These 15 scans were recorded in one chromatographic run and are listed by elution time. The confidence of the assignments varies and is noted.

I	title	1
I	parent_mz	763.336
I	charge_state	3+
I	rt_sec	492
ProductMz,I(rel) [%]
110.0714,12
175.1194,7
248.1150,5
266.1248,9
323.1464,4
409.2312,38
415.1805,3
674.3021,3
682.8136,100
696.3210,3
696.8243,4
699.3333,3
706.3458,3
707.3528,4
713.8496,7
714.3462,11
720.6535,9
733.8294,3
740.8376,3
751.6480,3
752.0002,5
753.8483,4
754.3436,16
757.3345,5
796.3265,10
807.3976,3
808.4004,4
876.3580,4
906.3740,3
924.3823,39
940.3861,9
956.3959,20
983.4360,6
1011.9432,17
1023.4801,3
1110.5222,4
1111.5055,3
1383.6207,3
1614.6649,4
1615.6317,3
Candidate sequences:
* GAHGGTAEQDPREEAEEDPHR - highly likely
Theoretical neutral mass: 2286.9850 Da; Species: Mus musculus
Fragment ions: 682.8136 y11(2+), 924.3823 b10, 409.2312 y3, 1011.9432 y18(2+), 110.0714 H immonium, 720.6535 y19(3+), 266.1248 b3, 940.3861 b18(2+), 175.1194 y1, 983.4360 y17(2+), 248.1150 b3-H2O, 757.3345 prec-H2O(3+), 323.1464 b4, 674.3021 y11-NH3(2+), 906.3740 b10-H2O

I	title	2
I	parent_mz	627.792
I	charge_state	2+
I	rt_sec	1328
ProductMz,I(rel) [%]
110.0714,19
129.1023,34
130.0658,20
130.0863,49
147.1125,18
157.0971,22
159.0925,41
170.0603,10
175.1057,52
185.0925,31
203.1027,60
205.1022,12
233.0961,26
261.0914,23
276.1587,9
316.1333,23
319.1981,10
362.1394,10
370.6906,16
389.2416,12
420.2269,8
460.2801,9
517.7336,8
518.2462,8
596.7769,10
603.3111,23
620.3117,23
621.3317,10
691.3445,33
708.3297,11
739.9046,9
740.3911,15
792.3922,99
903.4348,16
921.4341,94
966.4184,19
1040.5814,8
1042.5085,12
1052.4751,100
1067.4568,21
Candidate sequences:
* TTMETAC[Carbamidomethyl]ALEK - almost certain
Theoretical neutral mass: 1253.5632 Da; Species: Mus musculus
Fragment ions: 1052.4751 y9, 792.3922 y7, 921.4341 y8, 203.1027 b2, 175.1057 a2, 130.0863 y1-NH3, 129.1023 y1-H2O, 691.3445 y6, 185.0925 b2-H2O, 233.0961 int(TM), 261.0914 int(ME), 316.1333 b3-H2O, 620.3117 y5, 147.1125 y1, 389.2416 y3, 205.1022 int(TM-CO), 362.1394 int(TME), 276.1587 y2, 460.2801 y4, 517.7336 y9-H2O(2+)

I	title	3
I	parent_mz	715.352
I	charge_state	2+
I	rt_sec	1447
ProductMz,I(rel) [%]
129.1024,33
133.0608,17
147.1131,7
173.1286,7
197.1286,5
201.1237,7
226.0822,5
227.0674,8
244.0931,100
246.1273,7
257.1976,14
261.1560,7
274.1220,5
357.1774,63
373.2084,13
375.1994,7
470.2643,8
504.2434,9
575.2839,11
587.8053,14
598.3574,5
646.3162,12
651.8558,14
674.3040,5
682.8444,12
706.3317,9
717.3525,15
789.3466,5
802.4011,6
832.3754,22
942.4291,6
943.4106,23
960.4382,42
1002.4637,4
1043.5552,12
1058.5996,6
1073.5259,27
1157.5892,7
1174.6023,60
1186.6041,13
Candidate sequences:
* DQLIQDAAAENNK - almost certain
Theoretical neutral mass: 1428.6845 Da; Species: Mus musculus
Fragment ions: 244.0931 b2, 357.1774 b3, 960.4382 y9, 129.1024 y1-H2O, 1073.5259 y10, 943.4106 y9-NH3, 832.3754 y8, 717.3525 y7, 1186.6041 y11, 646.3162 y6, 575.2839 y5, 504.2434 y4, 227.0674 b2-NH3, 470.2643 b4, 261.1560 y2, 147.1131 y1, 375.1994 y3, 942.4291 y9-H2O, 226.0822 b2-H2O

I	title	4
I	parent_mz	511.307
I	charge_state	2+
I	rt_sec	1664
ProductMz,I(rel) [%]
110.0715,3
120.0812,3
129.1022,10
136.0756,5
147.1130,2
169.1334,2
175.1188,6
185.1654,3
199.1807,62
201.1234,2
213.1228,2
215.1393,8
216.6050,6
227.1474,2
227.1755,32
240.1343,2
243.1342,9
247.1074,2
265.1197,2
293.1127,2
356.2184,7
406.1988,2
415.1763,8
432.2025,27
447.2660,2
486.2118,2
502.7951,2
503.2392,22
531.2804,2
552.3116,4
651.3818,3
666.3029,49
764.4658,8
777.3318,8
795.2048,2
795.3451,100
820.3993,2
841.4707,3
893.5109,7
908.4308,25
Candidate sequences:
* KELVTLYR - highly likely
Theoretical neutral mass: 1020.5968 Da; Species: Mus musculus
Fragment ions: 764.4658 y6, 893.5109 y7, 175.1188 y1, 136.0756 Y immonium, 552.3116 y4, 651.3818 y5, 502.7951 prec-NH3(2+), 240.1343 b2-H2O
Apparently also in the isolation window: ILEYAPC[Carbamidomethyl]R/2 at m/z 511.26, with 227.1755 b2, 356.2184 b3, 432.2025 y3, 503.2392 y4, 666.3029 y5, 795.3451 y6, 908.4308 y7

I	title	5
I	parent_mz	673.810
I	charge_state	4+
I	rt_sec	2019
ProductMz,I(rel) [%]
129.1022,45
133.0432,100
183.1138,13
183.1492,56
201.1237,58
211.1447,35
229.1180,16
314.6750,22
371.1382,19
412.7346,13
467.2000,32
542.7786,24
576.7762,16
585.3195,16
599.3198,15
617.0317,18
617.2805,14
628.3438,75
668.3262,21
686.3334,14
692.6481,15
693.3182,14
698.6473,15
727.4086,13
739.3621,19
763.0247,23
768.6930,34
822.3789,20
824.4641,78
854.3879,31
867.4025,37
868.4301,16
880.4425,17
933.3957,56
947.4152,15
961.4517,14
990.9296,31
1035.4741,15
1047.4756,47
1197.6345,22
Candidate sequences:
* EVC[Carbamidomethyl]PILSC[Carbamidomethyl]PQHLSHTPSGQC[Carbamidomethyl]C[Carbamidomethyl]PK - highly likely
Theoretical neutral mass: 2691.2026 Da; Species: Mus musculus
Fragment ions: 133.0432 C(cam) immonium, 201.1237 a2, 933.3957 y8, 1047.4756 y18(2+), 129.1022 y1-H2O, 867.4025 y15(2+), 768.6930 y20(3+), 467.2000 y8(2+), 990.9296 y17(2+), 371.1382 b3-H2O, 576.7762 y20(4+), 229.1180 b2, 947.4152 y16(2+), 698.6473 y18(3+)
Apparently also in the isolation window: ASKPMKPAASDLPVPAEGVR/3 at m/z 674.37, with 628.3438 y6, 727.4086 y7, 824.4641 y8, 1197.6345 b12

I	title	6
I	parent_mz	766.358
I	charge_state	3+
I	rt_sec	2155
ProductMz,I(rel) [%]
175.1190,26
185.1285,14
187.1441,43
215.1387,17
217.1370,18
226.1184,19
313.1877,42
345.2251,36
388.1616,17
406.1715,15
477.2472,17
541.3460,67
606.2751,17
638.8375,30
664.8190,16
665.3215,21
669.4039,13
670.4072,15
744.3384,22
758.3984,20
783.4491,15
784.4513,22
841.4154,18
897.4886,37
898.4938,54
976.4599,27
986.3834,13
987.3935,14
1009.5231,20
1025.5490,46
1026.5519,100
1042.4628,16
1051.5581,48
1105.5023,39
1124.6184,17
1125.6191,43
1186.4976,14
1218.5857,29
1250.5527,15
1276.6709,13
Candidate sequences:
* TLTSSQAC[Carbamidomethyl]VVC[Carbamidomethyl]EEGYSLHQK - about even
Fragment ions: 187.1441 a2, 215.1387 b2, 1250.5527 y10
Apparently also in the isolation window: GGGSFVQNNQPVGLR/2 at m/z 765.39, with 175.1190 y1, 345.2251 y3, 406.1715 b5, 541.3460 y5, 669.4039 y6, 783.4491 y7, 897.4886 y8, 1025.5490 y9, 1124.6184 y10

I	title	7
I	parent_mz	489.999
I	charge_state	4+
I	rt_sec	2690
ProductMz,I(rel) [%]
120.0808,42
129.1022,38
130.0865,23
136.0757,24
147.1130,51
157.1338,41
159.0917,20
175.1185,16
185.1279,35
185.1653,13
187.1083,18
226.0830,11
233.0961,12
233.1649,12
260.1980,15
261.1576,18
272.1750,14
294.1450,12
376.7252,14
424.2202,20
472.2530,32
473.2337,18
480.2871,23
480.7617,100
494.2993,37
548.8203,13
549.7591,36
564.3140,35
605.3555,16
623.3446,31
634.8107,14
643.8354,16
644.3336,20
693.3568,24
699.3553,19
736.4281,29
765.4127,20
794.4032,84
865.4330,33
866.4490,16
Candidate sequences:
* NEWIQFNHPYVEKPR - highly likely
Theoretical neutral mass: 1955.9642 Da; Species: Mus musculus
Fragment ions: 120.0808 F immonium, 472.2530 y11(3+), 136.0757 Y immonium, 644.3336 y10(2+)+i, 159.0917 W immonium, 699.3553 y11-NH3(2+), 175.1185 y1, 643.8354 y10(2+), 272.1750 y2, 226.0830 b2-H2O

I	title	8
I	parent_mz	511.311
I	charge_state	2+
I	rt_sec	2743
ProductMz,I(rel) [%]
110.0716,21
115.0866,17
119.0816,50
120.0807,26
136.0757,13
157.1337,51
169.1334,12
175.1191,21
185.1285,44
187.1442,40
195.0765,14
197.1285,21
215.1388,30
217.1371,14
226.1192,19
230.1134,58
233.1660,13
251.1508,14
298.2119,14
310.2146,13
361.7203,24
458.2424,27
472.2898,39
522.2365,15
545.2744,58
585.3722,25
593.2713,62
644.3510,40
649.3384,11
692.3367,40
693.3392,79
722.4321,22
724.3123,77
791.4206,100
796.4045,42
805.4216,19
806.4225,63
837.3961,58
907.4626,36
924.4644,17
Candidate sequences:
* VSIHLPISR - about even
* VSIHLPLSR - about even
The sequence fits with Ile and with Leu.
Fragment ions (first sequence): 472.2898 y4, 585.3722 y5, 361.7203 y6(2+), 722.4321 y6, 110.0716 H immonium, 175.1191 y1

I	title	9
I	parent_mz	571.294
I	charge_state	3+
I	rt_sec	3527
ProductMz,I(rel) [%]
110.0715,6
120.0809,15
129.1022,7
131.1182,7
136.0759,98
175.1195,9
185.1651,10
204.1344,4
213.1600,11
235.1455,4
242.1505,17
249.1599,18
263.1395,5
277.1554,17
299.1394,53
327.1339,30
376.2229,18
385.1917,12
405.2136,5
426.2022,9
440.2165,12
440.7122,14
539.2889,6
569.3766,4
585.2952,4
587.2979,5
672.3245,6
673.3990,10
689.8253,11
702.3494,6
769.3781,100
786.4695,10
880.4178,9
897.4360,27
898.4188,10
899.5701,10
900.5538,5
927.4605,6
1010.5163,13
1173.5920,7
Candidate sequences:
* YYVLYIQPSC[Carbamidomethyl]IHR - almost certain
Theoretical neutral mass: 1710.8552 Da; Species: Mus musculus
Fragment ions: 769.3781 y6, 136.0759 Y immonium, 299.1394 a2, 327.1339 b2, 897.4360 y7, 376.2229 int(YVL), 249.1599 int(LY-CO), 242.1505 int(IQ), 277.1554 int(LY), 440.7122 y7-NH3(2+), 1010.5163 y8, 385.1917 y6(2+), 440.2165 y7-H2O(2+), 213.1600 int(VL), 185.1651 int(VL-CO), 880.4178 y7-NH3, 426.2022 b3, 175.1195 y1, 1173.5920 y9, 539.2889 b4, 672.3245 y5, 110.0715 H immonium, 702.3494 b5, 263.1395 int(YV), 405.2136 int(YIQ), 587.2979 y9(2+), 235.1455 int(YV-CO), 585.2952 y4

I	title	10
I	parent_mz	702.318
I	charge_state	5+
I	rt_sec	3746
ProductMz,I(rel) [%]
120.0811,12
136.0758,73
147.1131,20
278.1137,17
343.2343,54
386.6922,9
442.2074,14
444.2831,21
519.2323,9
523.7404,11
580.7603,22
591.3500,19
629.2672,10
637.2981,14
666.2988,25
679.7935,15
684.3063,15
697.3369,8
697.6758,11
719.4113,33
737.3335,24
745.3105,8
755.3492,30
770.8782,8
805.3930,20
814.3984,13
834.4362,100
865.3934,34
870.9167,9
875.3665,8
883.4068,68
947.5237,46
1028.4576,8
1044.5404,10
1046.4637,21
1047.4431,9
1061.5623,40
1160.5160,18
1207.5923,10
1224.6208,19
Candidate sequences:
* RLEVEAENHYWLSMPYMTAEQEC[Carbamidomethyl]GHAAER - about even
Fragment ions: 136.0758 Y immonium, 805.3930 b13-H2O(2+), 679.7935 y12(2+), 814.3984 b13(2+), 629.2672 y11(2+), 870.9167 b14-H2O(2+), 745.3105 y13(2+), 875.3665 y15(2+), 770.8782 b12(2+)
Apparently also in the isolation window: EGAAHAFAQYNLDQFTPVK/3 at m/z 703.01, with 147.1131 y1, 343.2343 y3, 444.2831 y4, 591.3500 y5, 684.3063 b7, 719.4113 y6, 755.3492 b8, 834.4362 y7, 883.4068 b9, 947.5237 y8, 1046.4637 b10, 1061.5623 y9, 1160.5160 b11, 1224.6208 y10

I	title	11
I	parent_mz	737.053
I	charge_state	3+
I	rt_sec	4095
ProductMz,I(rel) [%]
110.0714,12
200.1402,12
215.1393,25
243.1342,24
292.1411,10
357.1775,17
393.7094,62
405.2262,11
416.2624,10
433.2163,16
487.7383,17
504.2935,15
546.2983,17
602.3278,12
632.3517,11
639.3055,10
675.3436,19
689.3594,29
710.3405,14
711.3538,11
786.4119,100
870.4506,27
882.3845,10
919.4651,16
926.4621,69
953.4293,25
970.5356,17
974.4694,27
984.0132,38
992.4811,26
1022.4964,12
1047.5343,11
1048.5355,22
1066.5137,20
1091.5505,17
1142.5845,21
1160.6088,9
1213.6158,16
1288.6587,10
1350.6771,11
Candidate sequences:
* IENISNLHQLQMLELGSNR - almost certain
Theoretical neutral mass: 2208.1321 Da; Species: Mus musculus
Fragment ions: 984.0132 y17(2+), 870.4506 y15(2+), 215.1393 a2, 243.1342 b2, 1048.5355 y18(2+), 1142.5845 y10-H2O, 675.3436 y6, 546.2983 y5, 357.1775 b3, 433.2163 y4, 919.4651 y8, 110.0714 H immonium, 1047.5343 y9, 1288.6587 y11, 1160.6088 y10

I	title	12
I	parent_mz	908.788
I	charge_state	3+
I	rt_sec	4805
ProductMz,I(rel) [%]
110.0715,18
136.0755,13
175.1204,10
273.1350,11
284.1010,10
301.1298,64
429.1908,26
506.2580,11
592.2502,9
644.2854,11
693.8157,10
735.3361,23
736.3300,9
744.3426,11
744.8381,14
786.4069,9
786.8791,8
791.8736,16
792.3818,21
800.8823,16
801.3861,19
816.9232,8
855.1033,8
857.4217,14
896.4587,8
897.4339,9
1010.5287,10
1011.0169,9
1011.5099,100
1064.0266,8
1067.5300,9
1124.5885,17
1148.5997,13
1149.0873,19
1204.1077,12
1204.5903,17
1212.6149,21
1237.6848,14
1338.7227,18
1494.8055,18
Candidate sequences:
* YHQYIVEC[Carbamidomethyl]HGVTLLPQFLGMYR - almost certain
Theoretical neutral mass: 2723.3352 Da; Species: Mus musculus
Fragment ions: 1011.5099 y8, 301.1298 b2, 429.1908 b3, 735.3361 b12-H2O(2+), 792.3818 b13-NH3(2+), 1212.6149 y20(2+), 801.3861 b13(2+)+i, 1338.7227 y11, 1494.8055 y13, 110.0715 H immonium, 1124.5885 y9, 800.8823 b13(2+), 791.8736 b13-H2O(2+), 744.8381 b12(2+)+i, 1237.6848 y10, 857.4217 b14(2+), 136.0755 Y immonium, 1148.5997 y19(2+), 1204.1077 y20-NH3(2+), 744.3426 b12(2+), 273.1350 a2, 644.2854 b10(2+), 506.2580 y8(2+), 693.8157 b11(2+), 1010.5287 y17(2+), 175.1204 y1, 897.4339 y7-NH3, 786.4069 y6, 592.2502 b4, 896.4587 y15(2+)

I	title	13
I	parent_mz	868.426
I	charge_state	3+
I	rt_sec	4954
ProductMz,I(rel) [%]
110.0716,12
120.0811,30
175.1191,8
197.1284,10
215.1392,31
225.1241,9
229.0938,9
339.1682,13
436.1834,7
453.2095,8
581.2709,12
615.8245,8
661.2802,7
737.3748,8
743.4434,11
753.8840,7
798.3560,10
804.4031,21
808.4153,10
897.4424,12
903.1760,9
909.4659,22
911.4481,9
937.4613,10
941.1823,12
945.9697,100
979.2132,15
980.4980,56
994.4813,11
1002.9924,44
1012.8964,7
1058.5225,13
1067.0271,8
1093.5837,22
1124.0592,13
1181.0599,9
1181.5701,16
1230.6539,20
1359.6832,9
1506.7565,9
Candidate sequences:
* ELNNQNPWTFEHIATANMFGIR - almost certain
Theoretical neutral mass: 2602.2387 Da; Species: Mus musculus
Fragment ions: 945.9697 y16(2+), 980.4980 y9, 1002.9924 y17(2+), 215.1392 a2, 120.0811 F immonium, 1093.5837 y10, 909.4659 y8, 804.4031 y14(2+), 1230.6539 y11, 1181.5701 y20(2+)+i, 339.1682 b3-H2O, 897.4424 y15(2+), 110.0716 H immonium, 581.2709 b5-H2O, 994.4813 y17-NH3(2+), 937.4613 y16-NH3(2+), 798.3560 int(PWTFEH), 808.4153 y7, 225.1241 b2-H2O, 229.0938 int(NN), 1181.0599 y20(2+), 1506.7565 y13, 1359.6832 y12, 175.1191 y1, 615.8245 y11(2+), 737.3748 y6, 1067.0271 y18(2+), 453.2095 b4-H2O, 753.8840 y13(2+)

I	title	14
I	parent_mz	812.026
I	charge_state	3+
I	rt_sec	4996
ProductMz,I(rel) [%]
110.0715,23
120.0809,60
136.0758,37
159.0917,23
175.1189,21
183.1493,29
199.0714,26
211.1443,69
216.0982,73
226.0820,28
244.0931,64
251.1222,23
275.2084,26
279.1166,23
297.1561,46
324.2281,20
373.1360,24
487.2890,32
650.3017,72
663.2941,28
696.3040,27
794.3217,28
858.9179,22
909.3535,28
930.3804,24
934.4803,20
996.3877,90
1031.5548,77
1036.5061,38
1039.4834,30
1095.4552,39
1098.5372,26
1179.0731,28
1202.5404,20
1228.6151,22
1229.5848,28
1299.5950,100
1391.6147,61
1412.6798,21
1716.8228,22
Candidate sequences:
* MFMAATNYLPAQVSDMMNQDR - highly likely
Theoretical neutral mass: 2433.0585 Da; Species: Mus musculus
Fragment ions: 996.3877 y8, 1391.6147 y12, 120.0809 F immonium, 297.1561 int(PAQ), 1095.4552 y9, 136.0758 Y immonium, 909.3535 y7, 663.2941 y5, 794.3217 y6, 696.3040 y12(2+), 930.3804 b8, 279.1166 b2, 251.1222 a2, 175.1189 y1

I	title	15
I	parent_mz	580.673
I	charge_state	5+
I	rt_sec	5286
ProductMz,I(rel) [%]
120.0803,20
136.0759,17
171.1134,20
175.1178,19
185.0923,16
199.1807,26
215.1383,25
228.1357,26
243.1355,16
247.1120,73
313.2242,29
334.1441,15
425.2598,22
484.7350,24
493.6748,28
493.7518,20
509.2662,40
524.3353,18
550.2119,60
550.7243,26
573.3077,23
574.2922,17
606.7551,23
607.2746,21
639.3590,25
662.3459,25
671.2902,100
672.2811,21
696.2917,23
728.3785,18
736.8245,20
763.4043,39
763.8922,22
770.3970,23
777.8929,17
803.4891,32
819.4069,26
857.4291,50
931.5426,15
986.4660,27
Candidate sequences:
* DMAHC[Carbamidomethyl]HAYLLEMSQLLESMDVLHR - highly likely
Theoretical neutral mass: 2898.3285 Da; Species: Mus musculus
Fragment ions: 671.2902 b11(2+), 857.4291 y7, 493.6748 b8(2+), 986.4660 y8, 639.3590 y5, 662.3459 y11-NH3(2+), 484.7350 y8-H2O(2+), 770.3970 y6, 425.2598 y3, 175.1178 y1, 524.3353 y4, 136.0759 Y immonium

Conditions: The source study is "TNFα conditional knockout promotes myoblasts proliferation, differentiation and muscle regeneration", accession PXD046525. organism=Mus musculus. Sample details: material: primary myoblasts; genotype: floxed control (Tnf flox); time: 2 days differentiation; extract: cytoplasmic protein fraction. Cleavage enzyme: trypsin. Instrument: Orbitrap Exploris 480, HCD.